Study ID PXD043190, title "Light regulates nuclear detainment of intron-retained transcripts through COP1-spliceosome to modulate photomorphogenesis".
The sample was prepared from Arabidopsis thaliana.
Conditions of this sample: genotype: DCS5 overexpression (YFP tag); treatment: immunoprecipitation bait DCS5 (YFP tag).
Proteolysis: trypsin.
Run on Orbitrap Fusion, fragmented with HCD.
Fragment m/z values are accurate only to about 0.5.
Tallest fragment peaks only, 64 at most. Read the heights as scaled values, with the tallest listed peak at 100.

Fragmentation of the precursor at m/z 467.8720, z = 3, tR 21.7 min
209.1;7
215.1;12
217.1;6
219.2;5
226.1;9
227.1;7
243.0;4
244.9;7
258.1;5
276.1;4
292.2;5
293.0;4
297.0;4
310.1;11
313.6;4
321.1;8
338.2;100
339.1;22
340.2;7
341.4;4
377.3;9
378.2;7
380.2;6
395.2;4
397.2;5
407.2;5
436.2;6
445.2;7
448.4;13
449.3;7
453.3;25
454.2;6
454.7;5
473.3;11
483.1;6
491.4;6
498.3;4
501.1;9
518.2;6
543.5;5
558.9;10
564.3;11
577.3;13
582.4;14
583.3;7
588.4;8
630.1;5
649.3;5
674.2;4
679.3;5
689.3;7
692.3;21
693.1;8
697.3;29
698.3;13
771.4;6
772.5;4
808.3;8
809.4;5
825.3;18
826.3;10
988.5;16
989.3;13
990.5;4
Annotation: 338.2 y2 | 453.3 y3 | 582.4 y4 | 697.3 y5 | 825.3 y6 | 988.5 y7 | 558.9 y8++ | 577.3 b5 | 436.2 y3-NH3 | 564.3 y4-H2O | 679.3 y5-H2O | 397.2 b4-NH3 | 258.1 a3 | 454.2 y3 M+1 | 698.3 y5 M+1 | 826.3 y6 M+1
Peptide: NGNKYQDEDYR
Probability: 99%
Calculated mass: 1400.5957 Da
Precursor mass error: -1.1 ppm
Bond coverage: 7 of 10
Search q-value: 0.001
Residues whose order the peaks leave open: N1-N3, Y10-R11